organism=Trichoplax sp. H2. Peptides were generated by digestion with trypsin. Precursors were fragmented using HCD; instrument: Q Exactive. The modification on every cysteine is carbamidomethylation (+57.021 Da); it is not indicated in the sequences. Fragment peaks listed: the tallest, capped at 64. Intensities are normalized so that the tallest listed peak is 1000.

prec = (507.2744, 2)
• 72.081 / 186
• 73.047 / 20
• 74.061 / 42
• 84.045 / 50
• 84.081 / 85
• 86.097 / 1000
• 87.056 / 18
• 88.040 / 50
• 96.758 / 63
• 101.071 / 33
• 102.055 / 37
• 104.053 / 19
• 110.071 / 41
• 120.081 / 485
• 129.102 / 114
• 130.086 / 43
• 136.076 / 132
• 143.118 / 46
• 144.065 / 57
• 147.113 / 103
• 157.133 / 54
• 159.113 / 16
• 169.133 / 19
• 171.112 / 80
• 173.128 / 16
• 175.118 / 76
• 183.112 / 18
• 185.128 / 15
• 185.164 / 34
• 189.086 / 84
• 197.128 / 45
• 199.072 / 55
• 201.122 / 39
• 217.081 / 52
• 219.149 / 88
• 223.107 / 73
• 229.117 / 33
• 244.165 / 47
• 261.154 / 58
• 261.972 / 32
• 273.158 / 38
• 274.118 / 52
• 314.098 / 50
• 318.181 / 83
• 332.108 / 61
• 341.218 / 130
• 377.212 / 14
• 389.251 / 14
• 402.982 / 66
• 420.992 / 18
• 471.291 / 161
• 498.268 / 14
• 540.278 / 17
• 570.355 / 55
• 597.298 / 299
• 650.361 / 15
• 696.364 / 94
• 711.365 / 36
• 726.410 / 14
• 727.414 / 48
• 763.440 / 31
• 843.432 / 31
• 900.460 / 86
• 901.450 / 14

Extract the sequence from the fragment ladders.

The precursor, m/z 507.2744 with charge state 2+, has neutral mass 1012.534 Da.

Beginning at water plus a proton (19.018), read the y ions from the C-terminus:
y1 175.118: +156.100 = R
y3 377.212: +202.094 = possibly A + M, or T + T (order not shown)
y4 540.278: +163.066 = Y
y5 597.298: +57.020 = G
y6 696.364: +99.066 = V
y7 843.432: +147.068 = F
y8 900.460: +57.028 = G
Taking the last y ion from MH+ leaves 113.08 = L/I

b series, read from the N-terminus, beginning at a proton (1.007):
b2 171.112: +170.105 = possibly A + V, or G + L/I (order not shown)
b3 318.181: +147.069 = F

That gives LGFVGY[202.094]R; these steps do not settle the rest. I and L are not distinguished.

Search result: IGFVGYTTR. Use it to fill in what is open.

202.094: TT, 202.095 by calculation
The peptide's calculated mass is 1012.534 Da.

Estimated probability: 99%
Annotation: 175.118 (y1) | 377.212 (y3) | 540.278 (y4) | 597.298 (y5) | 696.364 (y6) | 843.432 (y7) | 900.460 (y8) | 171.112 (b2) | 318.181 (b3) | 143.118 (a2) | 498.268 (parent-H2O++) | 72.081 (imm. V) | 74.061 (imm. T) | 86.097 (imm. L/I) | 120.081 (imm. F) | 136.076 (imm. Y)